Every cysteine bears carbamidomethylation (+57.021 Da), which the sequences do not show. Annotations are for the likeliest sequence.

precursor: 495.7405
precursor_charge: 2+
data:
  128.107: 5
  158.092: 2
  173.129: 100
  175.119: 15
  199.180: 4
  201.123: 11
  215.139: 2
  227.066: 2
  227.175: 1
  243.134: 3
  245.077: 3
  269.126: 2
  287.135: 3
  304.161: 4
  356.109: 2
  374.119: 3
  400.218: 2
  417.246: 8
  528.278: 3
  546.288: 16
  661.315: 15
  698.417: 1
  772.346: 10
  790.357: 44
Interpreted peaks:
a2	173.129
y6	790.357
y4	546.288
y1	175.119
y5	661.315
b2	201.123
y6-H2O	772.346
y3	417.246
y2	304.161
internal-EDE	374.119
y4-H2O	528.278
y2-NH3	287.135
internal-IE	243.134
internal-ED	245.077
internal-EDE-H2O	356.109
internal-ED-H2O	227.066
internal-IE-CO	215.139
y1-NH3	158.092
y3-NH3	400.218
Call: SIEDELER
Match probability: 0.99
Could also be: n/a
Chemical formula: C40H67N11O18; Precursor mass error: -0.1 ppm; Matched intensity: 95%; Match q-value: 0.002; Measured neutral mass: 989.466 Da

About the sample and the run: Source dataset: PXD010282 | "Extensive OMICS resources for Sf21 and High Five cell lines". The study's record names Spodoptera frugiperda and Trichoplusia ni. Conditions of this sample: strain: Sf21; material: cells; extract: tryptic peptides, high pH reversed-phase prefractionated; method: MaxQuant Andromeda peak list, HCD FTMS. Cleavage enzyme: trypsin. Where isotope peaks gave a fragment's charge, it was converted to its singly charged m/z.